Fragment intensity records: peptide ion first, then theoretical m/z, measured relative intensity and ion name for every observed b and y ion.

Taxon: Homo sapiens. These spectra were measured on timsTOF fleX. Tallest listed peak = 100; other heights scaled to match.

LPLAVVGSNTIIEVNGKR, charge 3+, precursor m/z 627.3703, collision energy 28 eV
> (324.228 80) <b3>
> (395.265 26) <b4>
> (494.334 49) <b5>
> (593.402 100) <b6>
> (650.424 34) <b7>
> (851.499 64) <b9>
> (952.546 74) <b10>
> (1065.630 67) <b11>

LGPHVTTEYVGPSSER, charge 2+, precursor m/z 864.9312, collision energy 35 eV
> (504.293 11) <b5>
> (575.278 55) <y5>
> (605.341 100) <b6>
> (632.300 30) <y6>
> (731.368 27) <y7>
> (998.494 12) <b9>
> (1124.522 17) <y10>
> (1225.570 23) <y11>

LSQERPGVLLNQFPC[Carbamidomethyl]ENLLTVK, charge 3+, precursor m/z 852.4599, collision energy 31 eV
> (356.193 38) <b6++>
> (490.780 26) <b9++>
> (537.287 51) <y9++>
> (547.322 94) <b10++>
> (604.343 82) <b11++>
> (610.821 60) <y10++>
> (668.373 62) <b12++>
> (674.850 45) <y11++>
> (731.872 49) <y12++>
> (741.907 100) <b13++>
> (788.414 61) <y13++>
> (816.483 60) <y7>
> (867.468 26) <b8>
> (971.527 87) <y17++>
> (1048.533 61) <b18++>
> (1073.566 11) <y9>
> (1105.075 71) <b19++>
> (1207.679 32) <b11>
> (1220.634 23) <y10>
> (1221.644 14) <y21++>

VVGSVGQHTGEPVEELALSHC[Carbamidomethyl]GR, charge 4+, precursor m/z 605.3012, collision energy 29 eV
> (392.171 42) <y3>
> (616.262 58) <y5>
> (729.346 100) <y6>
> (800.383 42) <y7>
> (896.426 100) <y16++>
> (1042.510 25) <y9>
> (1171.552 26) <y10>

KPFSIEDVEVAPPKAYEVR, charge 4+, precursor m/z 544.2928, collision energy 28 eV
> (373.223 42) <b3>
> (431.743 67) <y7++>
> (460.255 18) <b4>
> (480.269 69) <y8++>
> (515.788 68) <y9++>
> (565.322 75) <y10++>
> (566.293 41) <y4>
> (573.340 63) <b5>
> (629.843 81) <y11++>
> (637.330 53) <y5>
> (679.377 60) <y12++>
> (736.891 65) <y13++>
> (765.425 45) <y6>
> (801.412 69) <y14++>
> (817.409 75) <b7>
> (862.478 80) <y7>
> (916.477 100) <b8>
> (959.531 53) <y8>
> (1030.568 52) <y9>
> (1045.520 46) <b9>
> (1144.589 40) <b10>

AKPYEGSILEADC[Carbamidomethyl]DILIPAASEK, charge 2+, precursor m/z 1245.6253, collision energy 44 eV
> (602.314 100) <y6>
> (828.483 32) <y8>
> (959.520 39) <b9>
> (1274.626 32) <b12>
> (1331.651 36) <y12>
> (1549.684 32) <b14>

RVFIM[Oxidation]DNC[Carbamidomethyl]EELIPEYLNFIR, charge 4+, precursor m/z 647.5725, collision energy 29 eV
> (435.271 46) <y3>
> (516.329 24) <b4>
> (526.282 100) <y8++>
> (549.314 40) <y4>
> (662.398 26) <y5>
> (825.462 25) <y6>
> (954.504 6) <y7>
> (1051.557 28) <y8>